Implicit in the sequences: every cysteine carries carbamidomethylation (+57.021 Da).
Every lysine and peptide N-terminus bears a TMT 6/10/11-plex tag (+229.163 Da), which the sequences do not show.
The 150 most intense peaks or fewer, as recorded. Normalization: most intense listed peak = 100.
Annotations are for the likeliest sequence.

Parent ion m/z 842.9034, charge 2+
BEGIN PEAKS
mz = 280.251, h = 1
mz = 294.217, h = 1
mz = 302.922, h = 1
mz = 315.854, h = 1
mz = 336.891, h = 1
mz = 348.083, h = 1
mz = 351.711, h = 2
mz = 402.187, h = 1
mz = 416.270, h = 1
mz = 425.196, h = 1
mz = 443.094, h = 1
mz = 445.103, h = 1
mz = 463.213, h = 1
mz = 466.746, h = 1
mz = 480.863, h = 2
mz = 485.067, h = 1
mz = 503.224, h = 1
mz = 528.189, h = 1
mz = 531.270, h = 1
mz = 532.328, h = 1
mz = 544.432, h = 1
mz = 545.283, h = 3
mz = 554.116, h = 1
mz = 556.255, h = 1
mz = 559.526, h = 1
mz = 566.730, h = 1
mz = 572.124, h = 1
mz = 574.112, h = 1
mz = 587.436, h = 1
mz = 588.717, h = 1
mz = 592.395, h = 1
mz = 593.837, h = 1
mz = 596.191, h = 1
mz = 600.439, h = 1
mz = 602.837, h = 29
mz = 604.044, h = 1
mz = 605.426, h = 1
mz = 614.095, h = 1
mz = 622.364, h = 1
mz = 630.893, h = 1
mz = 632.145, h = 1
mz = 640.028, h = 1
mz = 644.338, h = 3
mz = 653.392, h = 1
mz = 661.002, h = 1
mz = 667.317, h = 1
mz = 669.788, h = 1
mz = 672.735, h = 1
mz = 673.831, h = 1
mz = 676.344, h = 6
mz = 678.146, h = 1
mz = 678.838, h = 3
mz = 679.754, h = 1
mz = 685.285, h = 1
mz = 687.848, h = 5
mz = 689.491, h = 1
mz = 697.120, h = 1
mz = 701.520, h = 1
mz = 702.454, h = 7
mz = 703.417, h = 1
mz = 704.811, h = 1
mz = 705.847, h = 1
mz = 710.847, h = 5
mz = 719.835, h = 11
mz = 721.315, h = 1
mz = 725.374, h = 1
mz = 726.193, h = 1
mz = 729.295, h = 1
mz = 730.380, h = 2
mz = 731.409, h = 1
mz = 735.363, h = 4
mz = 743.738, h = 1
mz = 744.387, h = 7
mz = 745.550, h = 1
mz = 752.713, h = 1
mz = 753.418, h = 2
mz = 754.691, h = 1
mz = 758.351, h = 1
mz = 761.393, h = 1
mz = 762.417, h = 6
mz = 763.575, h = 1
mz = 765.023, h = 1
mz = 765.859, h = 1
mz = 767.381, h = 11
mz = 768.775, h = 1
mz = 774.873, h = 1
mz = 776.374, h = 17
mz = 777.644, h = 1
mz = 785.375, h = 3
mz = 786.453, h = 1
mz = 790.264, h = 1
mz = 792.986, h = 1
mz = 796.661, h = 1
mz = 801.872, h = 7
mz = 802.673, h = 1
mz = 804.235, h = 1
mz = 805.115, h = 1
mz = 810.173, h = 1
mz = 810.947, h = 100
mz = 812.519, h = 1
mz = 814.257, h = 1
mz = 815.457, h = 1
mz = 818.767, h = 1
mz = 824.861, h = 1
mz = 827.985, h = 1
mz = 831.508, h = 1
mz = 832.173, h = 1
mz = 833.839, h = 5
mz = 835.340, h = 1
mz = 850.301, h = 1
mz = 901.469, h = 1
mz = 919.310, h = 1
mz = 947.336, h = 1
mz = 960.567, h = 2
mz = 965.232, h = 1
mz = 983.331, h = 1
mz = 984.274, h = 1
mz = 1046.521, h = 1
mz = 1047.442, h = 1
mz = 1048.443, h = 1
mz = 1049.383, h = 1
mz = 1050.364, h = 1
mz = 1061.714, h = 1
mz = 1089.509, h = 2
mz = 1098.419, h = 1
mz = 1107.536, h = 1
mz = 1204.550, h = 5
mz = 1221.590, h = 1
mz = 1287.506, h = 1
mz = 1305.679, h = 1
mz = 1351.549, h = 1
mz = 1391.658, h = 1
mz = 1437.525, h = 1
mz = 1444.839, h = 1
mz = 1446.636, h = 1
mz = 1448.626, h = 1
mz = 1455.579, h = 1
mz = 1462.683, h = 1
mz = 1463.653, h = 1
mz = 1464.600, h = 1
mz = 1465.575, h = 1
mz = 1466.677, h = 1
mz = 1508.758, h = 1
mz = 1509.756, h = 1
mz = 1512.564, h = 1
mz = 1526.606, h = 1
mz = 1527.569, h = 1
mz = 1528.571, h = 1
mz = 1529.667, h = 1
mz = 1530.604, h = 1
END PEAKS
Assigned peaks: 545.28 b5^2; 587.44 b1; 667.32 b7-18^2; 676.34 b7^2; 702.45 b2; 710.85 b8-18^2; 719.84 b8^2; 767.38 b9-18^2; 776.37 b9^2; 831.51 b3; 960.57 b4; 983.33 y8
Top hit: KDEEEDM(+15.99)SLD (very strong)
Chemical formula: C63[13C]8H115N13[15N]2O29S | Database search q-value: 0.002 | Protein match: Proteasomal ubiquitin receptor ADRM1 (ADRM1, Q16186) | Protein positions: 398-407 | Precursor neutral mass: 1683.792 Da | Order taken from the database: D6-M7

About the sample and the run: In terms of species, the sample is from Homo sapiens. Conditions of this sample: run type: fraction series; strain: Jurkat; material: cells; health: T-cell acute lymphoblastic leukemia cell line; time: 4 hours; tmt channels: vehicle (DMSO) x3, ALV1 1 µM, ALV2 1 µM; fraction: 1. The digest was prepared with trypsin. Acquired on Orbitrap Fusion Lumos with CID.